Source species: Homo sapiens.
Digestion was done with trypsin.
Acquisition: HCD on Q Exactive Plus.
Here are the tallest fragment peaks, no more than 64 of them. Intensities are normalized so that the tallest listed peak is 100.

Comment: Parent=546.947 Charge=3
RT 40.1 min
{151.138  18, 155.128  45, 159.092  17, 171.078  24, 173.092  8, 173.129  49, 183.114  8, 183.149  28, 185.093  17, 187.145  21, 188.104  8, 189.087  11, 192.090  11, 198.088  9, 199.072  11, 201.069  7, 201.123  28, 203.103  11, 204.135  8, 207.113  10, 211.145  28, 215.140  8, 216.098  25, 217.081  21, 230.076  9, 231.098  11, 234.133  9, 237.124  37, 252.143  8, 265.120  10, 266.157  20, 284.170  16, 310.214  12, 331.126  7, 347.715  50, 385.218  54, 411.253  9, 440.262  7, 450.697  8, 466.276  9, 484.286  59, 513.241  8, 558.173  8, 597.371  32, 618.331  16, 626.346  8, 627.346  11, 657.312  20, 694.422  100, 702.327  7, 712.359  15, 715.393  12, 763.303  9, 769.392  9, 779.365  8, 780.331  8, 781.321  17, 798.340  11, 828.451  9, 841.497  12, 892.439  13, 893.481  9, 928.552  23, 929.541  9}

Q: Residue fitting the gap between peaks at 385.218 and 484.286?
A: Difference 99.068, in line with valine (V) (residue mass 99.068).

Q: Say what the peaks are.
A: [(155.128, "y1+ +K[Label:13C(6)15N(2)]"), (284.170, "y2+ +E"), (385.218, "y3+ +T"), (484.286, "y4+ +V"), (597.371, "y5+ +I"), (694.422, "y6+ +P"), (347.715, "y6++"), (841.497, "y7+ +F"), (712.359, "y12++"), (769.392, "y13++ +N"), (216.098, "b2+ +TN"), (331.126, "b3+ +D"), (798.340, "b7+"), (266.157, "y2-H2O+"), (466.276, "y4-H2O+"), (234.133, "y4-NH3++"), (198.088, "b2-H2O+"), (199.072, "b2-NH3+"), (558.173, "b5-NH3+"), (780.331, "b7-H2O+"), (781.321, "b7-NH3+"), (188.104, "a2+"), (173.129, "internal VT-CO"), (183.114, "internal VT-H2O"), (183.149, "internal PI-CO"), (201.123, "internal VT"), (203.103, "internal TE-CO"), (211.145, "internal PI"), (230.076, "internal ND"), (231.098, "internal TE"), (252.143, "internal DK[Label:13C(6)15N(2)]"), (310.214, "internal PIV")]

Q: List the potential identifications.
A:
- TNDEDK[Label:13C(6)15N(2)]SFPIVTEK[Label:13C(6)15N(2)] - 99%